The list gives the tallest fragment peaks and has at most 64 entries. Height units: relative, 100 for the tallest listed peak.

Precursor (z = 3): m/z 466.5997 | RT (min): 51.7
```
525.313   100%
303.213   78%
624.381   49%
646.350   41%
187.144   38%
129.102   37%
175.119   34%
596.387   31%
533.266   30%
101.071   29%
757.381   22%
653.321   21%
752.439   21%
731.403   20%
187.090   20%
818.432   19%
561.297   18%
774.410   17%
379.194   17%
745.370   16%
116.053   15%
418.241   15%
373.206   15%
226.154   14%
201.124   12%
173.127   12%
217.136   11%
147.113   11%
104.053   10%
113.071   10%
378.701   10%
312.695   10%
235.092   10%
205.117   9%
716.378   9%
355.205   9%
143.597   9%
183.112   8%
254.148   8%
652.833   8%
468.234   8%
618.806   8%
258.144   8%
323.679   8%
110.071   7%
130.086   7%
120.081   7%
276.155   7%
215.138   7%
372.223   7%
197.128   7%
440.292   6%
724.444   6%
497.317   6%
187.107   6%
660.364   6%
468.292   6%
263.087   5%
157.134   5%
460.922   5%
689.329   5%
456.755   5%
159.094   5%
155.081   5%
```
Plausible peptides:
1) RPTLGVQLDDKR (confident, 99%)
Modifications: none | Mass error: -1.0 ppm | Bond coverage: 9 of 11 | From protein: THO complex subunit 5 (THOC5, Q13769) | Neutral mass: 1396.777 Da | Residues whose order the peaks leave open: R1-T3
Annotation:
```
525.313   100% = b(5)
303.213   78% = y(2)
624.381   49% = b(6)
646.350   41% = y(5)
187.144   38% = internal TL-CO
129.102   37% = unknown
175.119   34% = y(1)
596.387   31% = a(6)
533.266   30% = y(4)
101.071   29% = Imm-Q
757.381   22% = y(6)-NH3
653.321   21% = unknown
752.439   21% = b(7)
731.403   20% = unknown
187.090   20% = unknown
818.432   19% = unknown
561.297   18% = unknown
774.410   17% = y(6)
379.194   17% = y(6)-NH3++
745.370   16% = unknown
116.053   15% = unknown
418.241   15% = y(3)
373.206   15% = unknown
226.154   14% = unknown
201.124   12% = unknown
173.127   12% = unknown
217.136   11% = unknown
147.113   11% = unknown
104.053   10% = unknown
113.071   10% = unknown
378.701   10% = y(6)-H2O++
312.695   10% = b(6)++
235.092   10% = unknown
205.117   9% = unknown
716.378   9% = unknown
355.205   9% = b(3)
143.597   9% = y(2)-NH3++
183.112   8% = unknown
254.148   8% = unknown
652.833   8% = unknown
468.234   8% = unknown
618.806   8% = unknown
258.144   8% = unknown
323.679   8% = y(5)++
110.071   7% = unknown
130.086   7% = unknown
120.081   7% = unknown
276.155   7% = unknown
215.138   7% = internal TL
372.223   7% = unknown
197.128   7% = internal TL-H2O
440.292   6% = unknown
724.444   6% = a(7)
497.317   6% = a(5)
187.107   6% = unknown
660.364   6% = unknown
468.292   6% = b(4)
263.087   5% = unknown
157.134   5% = unknown
460.922   5% = precursor-NH3+++
689.329   5% = unknown
456.755   5% = unknown
159.094   5% = unknown
155.081   5% = unknown
```

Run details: The origin of the sample is Homo sapiens. Conditions of this sample: strain: K562; treatment: none (nuclear proteome); extract: nuclear extract, FASP digest; method: label-free, SAX fractionation; fraction: SAX pH 11. Peptides were generated by digestion with trypsin. The peptide ions were fragmented by HCD.